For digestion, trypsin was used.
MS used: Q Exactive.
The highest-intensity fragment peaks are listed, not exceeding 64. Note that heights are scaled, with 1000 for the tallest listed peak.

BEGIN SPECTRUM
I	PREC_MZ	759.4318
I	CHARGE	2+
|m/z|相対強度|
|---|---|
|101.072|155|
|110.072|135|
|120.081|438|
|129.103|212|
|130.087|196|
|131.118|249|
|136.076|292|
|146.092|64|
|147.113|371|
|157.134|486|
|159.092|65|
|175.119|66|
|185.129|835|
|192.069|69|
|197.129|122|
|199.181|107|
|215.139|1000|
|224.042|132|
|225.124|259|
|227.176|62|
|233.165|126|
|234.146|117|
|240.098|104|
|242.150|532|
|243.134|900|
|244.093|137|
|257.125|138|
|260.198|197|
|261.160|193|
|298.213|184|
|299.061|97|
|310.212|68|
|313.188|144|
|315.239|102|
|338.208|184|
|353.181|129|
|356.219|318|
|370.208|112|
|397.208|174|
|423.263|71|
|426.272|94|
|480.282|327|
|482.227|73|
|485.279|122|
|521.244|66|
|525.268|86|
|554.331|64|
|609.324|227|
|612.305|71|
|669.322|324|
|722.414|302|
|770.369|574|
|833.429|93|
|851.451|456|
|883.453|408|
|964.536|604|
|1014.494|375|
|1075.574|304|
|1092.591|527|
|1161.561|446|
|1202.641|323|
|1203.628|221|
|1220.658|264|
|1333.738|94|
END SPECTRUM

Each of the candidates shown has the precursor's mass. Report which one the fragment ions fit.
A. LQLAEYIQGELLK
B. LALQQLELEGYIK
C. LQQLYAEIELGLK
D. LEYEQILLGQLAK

B, that is, LALQQLELEGYIK. Matches (b and y ions) = 5 for A, 15 for B, 4 for C and 2 for D.

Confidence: confident, 99%
Fragment ions:
* 147.113 = y1
* 260.198 = y2
* 423.263 = y3
* 480.282 = y4
* 609.324 = y5
* 722.414 = y6
* 851.451 = y7
* 964.536 = y8
* 1092.591 = y9
* 1220.658 = y10
* 1333.738 = y11
* 185.129 = b2
* 298.213 = b3
* 426.272 = b4
* 554.331 = b5
* 129.103 = y1-H2O
* 130.087 = y1-NH3
* 1075.574 = y9-NH3
* 1202.641 = y10-H2O
* 1203.628 = y10-NH3
* 157.134 = a2
* 215.139 = internal LE-CO
* 225.124 = internal LE-H2O
* 242.150 = internal LQ
* 243.134 = internal LE
* 257.125 = internal QQ
* 313.188 = internal ALQ
* 338.208 = internal LEL-H2O
* 356.219 = internal LEL
* 370.208 = internal LQQ
* 101.072 = imm(Q)
* 136.076 = imm(Y)